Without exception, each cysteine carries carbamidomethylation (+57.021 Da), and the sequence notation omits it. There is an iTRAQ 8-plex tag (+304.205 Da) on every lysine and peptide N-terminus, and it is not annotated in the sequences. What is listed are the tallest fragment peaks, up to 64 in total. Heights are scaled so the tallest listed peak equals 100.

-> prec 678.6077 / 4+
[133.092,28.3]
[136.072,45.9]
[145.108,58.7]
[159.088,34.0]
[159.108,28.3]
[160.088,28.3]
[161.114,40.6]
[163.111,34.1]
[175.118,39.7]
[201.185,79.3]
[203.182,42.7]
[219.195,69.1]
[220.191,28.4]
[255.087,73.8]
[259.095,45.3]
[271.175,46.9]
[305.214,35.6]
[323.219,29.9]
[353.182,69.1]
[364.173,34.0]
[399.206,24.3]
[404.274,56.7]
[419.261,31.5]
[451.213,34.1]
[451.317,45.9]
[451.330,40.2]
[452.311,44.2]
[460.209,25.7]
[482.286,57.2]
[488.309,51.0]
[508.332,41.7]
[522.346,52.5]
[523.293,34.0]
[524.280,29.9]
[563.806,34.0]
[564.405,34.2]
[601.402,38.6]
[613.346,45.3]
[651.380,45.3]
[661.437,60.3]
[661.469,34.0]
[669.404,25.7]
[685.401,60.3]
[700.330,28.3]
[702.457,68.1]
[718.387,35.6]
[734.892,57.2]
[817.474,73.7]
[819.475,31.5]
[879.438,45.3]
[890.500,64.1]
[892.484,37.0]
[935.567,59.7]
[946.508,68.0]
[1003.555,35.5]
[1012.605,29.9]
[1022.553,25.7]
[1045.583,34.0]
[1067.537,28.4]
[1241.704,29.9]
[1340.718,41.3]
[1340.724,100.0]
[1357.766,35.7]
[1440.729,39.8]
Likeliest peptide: RFQQVYVDQPTVEDTISILR, firm, 99%
Molecular formula: C114[13C]7H195N32[15N]O37 | Calculated mass: 2710.4597 Da | Matched intensity: 30% | Backbone bonds with an ion: 12 of 19 | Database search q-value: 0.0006 | Precursor neutral mass: 2710.402 Da
Matched peaks:
- 136.072: Y immonium
- 175.118: y(1)
- 271.175: y(2)-NH3
- 305.214: whole tag
- 482.286: b(5)(2+)
- 488.309: y(4)
- 523.293: y(9)(2+)
- 563.806: b(6)(2+)
- 601.402: y(5)
- 613.346: b(7)(2+)
- 702.457: y(6)
- 734.892: b(9)(2+)
- 817.474: y(7)
- 946.508: y(8)
- 1045.583: y(9)
- 1340.724: b(8)

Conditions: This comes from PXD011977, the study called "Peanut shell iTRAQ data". Species sampled: Arachis hypogaea. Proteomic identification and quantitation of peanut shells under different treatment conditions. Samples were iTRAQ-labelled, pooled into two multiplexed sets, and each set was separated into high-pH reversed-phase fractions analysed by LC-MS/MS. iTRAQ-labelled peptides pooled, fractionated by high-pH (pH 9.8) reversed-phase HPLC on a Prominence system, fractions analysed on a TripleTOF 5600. Experimental condition: run type: fraction series; material: shell; extract: high-pH reversed-phase peptide fraction; itraq channels: mixed treatment conditions. The proteins were cleaved with trypsin. The experiment used TripleTOF 5600 as its mass spectrometer.